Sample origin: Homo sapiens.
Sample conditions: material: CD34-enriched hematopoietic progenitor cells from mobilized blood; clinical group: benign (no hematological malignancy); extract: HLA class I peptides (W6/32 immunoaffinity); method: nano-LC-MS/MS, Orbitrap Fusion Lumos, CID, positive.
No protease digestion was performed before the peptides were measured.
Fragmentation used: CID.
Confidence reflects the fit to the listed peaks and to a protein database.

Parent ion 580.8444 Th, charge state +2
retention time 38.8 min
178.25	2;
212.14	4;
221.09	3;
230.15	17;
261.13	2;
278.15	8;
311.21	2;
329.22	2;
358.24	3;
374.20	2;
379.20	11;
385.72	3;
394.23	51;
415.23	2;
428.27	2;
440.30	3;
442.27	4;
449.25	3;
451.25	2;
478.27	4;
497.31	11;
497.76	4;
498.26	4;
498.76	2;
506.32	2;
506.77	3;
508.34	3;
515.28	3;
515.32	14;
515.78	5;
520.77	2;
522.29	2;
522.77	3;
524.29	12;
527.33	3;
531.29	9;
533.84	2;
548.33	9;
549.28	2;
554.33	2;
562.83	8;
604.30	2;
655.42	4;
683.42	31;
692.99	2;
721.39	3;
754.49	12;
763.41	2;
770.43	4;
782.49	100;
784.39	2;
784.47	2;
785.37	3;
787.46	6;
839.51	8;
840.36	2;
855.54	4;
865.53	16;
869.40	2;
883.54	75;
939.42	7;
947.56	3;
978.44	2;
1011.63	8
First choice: GRILSGVVTKM (prob. 99%)
Modifications: none
Elemental formula: C50H93N15O14S
Calculated mass: 1159.6747 Da
Precursor mass error: -0.4 ppm
Share of listed intensity explained: 62%
Bond coverage: 7 of 10
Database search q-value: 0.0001
Protein: Small ribosomal subunit protein uS17 (RPS11, P62280)
Location: 70-80
Measured neutral mass: 1159.674 Da
Order taken from the database: G1-R2, G6-V7
Peak labels: 212.14 int. TK-H2O, 230.15 int. TK, 261.13 y2-NH3, 278.15 y2, 311.21 int. VTK-H2O, 329.22 int. VTK, 379.20 y3, 440.30 b4, 442.27 b9 2+, 478.27 y4, 497.31 b10-H2O 2+, 506.32 b10 2+, 527.33 b5, 655.42 a7, 683.42 b7, 721.39 y7, 754.49 a8, 782.49 b8, 855.54 a9, 865.53 b9-H2O, 883.54 b9, 947.56 y9, 1011.63 b10